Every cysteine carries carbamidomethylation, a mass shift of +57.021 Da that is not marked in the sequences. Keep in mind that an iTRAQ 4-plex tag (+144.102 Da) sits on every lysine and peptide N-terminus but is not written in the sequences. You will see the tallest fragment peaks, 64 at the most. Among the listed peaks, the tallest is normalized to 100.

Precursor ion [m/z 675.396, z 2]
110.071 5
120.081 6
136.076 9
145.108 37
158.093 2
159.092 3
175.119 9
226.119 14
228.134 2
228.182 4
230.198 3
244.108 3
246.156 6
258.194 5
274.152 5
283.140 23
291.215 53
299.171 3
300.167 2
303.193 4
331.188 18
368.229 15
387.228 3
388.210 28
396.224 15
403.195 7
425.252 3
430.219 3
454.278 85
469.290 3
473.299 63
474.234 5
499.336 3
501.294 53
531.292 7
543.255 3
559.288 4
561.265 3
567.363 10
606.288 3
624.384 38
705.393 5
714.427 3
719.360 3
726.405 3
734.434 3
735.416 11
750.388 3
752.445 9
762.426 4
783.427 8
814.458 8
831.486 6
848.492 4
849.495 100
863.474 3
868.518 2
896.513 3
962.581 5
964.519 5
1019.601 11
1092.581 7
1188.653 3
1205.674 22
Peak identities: 291.215: y(1) +K; 454.278: y(2) +Y; 567.363: y(3) +I; 624.384: y(4) +G; 752.445: y(5) +Q; 849.495: y(6) +P; 425.252: y(6) 2+; 962.581: y(7) +L; 1019.601: y(8) +G; 331.188: b(1) +W; 388.210: b(2) +G; 501.294: b(3) +L; 726.405: b(5) +PQ; 783.427: b(6) +G; 896.513: b(7) +I; 735.416: y(5)-NH3; 303.193: a(1); 473.299: a(3); 868.518: a(7); 226.119: int PQ; 283.140: int PQG; 299.171: int QGI; 396.224: int GLPQ; 559.288: int PQGIY; 136.076: imm Y; 159.092: imm W; 145.108: tag ion
Top candidate: WGLPQGIYK (secure, 99%)
Calculated mass: 1348.7747 Da; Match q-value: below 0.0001; Protein match: Spermatogenesis associated 31 subfamily D, member 1D (Spata31d1d, E9Q5W2); Protein's organism: Mus musculus; Order not fixed by the main ion series: none

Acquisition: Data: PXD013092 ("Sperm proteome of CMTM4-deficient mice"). Origin (species): Mus musculus. Sample conditions: material: sperm; itraq mix: Cmtm4 knockout and wild type. Cleaved with trypsin. Spectrometer: Q Exactive.